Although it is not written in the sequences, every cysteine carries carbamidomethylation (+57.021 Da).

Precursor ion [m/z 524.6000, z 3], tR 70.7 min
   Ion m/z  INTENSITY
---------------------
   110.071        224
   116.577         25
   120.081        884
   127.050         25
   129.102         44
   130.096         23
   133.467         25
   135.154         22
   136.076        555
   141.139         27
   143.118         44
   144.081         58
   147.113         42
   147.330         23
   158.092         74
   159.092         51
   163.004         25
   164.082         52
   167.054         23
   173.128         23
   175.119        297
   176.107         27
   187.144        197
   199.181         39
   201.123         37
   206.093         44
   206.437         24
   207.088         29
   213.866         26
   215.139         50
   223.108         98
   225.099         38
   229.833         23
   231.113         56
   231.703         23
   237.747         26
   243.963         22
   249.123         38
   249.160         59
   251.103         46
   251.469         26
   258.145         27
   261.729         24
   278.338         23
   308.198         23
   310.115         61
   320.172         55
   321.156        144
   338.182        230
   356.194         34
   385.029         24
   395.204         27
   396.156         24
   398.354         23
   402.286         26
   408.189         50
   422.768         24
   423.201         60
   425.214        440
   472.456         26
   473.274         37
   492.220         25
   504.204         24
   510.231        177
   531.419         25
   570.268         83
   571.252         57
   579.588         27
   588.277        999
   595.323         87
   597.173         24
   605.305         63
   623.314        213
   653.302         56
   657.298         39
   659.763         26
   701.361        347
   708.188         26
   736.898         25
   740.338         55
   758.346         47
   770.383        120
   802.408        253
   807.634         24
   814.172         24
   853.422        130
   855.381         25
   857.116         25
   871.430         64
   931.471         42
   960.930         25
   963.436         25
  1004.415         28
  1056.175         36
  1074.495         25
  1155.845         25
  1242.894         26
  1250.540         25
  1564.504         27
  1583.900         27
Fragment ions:
110.071	imm(H)
120.081	imm(F)
136.076	imm(Y)
158.092	y1-NH3
173.128	a2
175.119	y1
187.144	internal-TL-CO
201.123	b2
207.088	internal-SH-H2O
215.139	internal-TL
223.108	internal-YS-CO
225.099	internal-SH
231.113	internal-FT-H2O
249.123	internal-FT
251.103	internal-YS
310.115	internal-HN[Deamidated]G
320.172	b3-H2O
321.156	y2-NH3
338.182	b3
408.189	y3-NH3
423.201	internal-HN[Deamidated]GI
425.214	y3
492.220	b5-H2O
510.231	b5
570.268	y4-H2O
571.252	y4-NH3
588.277	y4
595.323	a6
605.305	b6-H2O
623.314	b6
701.361	y5
770.383	b7
802.408	y6
853.422	b8-H2O
871.430	b8
931.471	y7-H2O
Best candidate: LSHN[Deamidated]GIFTLYSYR
Match probability: 0.99
Mods: deamidation on N4
Formula: C73H106N18O21
Calculated mass: 1570.7780 Da
Bonds covered: 9 of 12
Protein: Presequence protease, mitochondrial (PITRM1, Q5JRX3)
Protein positions: 912-924
Stretches of unproven order: L1-S2, N4-G5, S11-Y12

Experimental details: The sample originates from Homo sapiens. Sample conditions: clinical group: histologically normal; time: adult; material: liver; extract: basic reversed-phase peptide fractionation; method: basic reversed-phase fractionation, LTQ Orbitrap Elite; fraction: 04. Digestion of the proteins employed trypsin. Fragment ions were generated by HCD.